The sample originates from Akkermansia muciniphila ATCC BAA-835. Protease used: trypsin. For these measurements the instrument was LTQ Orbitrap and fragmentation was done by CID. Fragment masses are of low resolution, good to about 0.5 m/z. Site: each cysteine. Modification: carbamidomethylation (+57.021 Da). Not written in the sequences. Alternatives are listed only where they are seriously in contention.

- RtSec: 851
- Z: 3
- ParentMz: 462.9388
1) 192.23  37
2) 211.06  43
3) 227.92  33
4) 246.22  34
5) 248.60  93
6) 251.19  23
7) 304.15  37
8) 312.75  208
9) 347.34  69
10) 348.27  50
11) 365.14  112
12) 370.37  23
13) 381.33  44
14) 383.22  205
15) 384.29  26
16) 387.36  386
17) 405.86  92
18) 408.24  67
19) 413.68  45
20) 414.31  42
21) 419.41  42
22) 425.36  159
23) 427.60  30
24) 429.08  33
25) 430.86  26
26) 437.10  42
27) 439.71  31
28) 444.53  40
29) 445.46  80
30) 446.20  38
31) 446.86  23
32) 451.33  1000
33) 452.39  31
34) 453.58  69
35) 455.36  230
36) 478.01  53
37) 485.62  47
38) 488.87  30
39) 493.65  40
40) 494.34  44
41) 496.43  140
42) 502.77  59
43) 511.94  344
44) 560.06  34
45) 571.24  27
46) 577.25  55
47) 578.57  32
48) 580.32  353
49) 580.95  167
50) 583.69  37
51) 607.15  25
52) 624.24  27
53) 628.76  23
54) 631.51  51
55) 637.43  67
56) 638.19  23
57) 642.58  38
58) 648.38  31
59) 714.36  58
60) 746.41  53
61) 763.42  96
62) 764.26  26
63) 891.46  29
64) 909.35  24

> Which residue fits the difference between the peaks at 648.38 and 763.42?
Gap of 115.04 observed, consistent with residue mass 115.03 for aspartate (D).

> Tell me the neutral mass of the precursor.
1385.795 Da, obtained as 3 × (m/z − 1.00728).

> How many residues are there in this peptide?
12 amino acid residues.

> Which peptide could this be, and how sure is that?
LNHLVADKIHAR
P(correct): 99%

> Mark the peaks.
246.22 -> y(2); 248.60 -> y(4)++; 312.75 -> y(5)++; 365.14 -> b(3); 370.37 -> y(6)++; 383.22 -> y(3); 384.29 -> y(3) 13C; 387.36 -> y(10)+++; 405.86 -> y(7)++; 425.36 -> y(11)+++; 455.36 -> y(8)++; 496.43 -> y(4); 511.94 -> y(9)++; 577.25 -> b(5); 580.32 -> y(10)++; 624.24 -> y(5); 637.43 -> y(11)++; 648.38 -> b(6); 763.42 -> b(7); 764.26 -> b(7) 13C

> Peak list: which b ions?
b3, b5, b6 and b7.

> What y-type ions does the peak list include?
y2, y3, y4, y5, y6, y7, y8, y9, y10 and y11.

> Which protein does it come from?
DNA-directed RNA polymerase subunit beta (rpoB, B2UQY2), residues 1164 to 1175.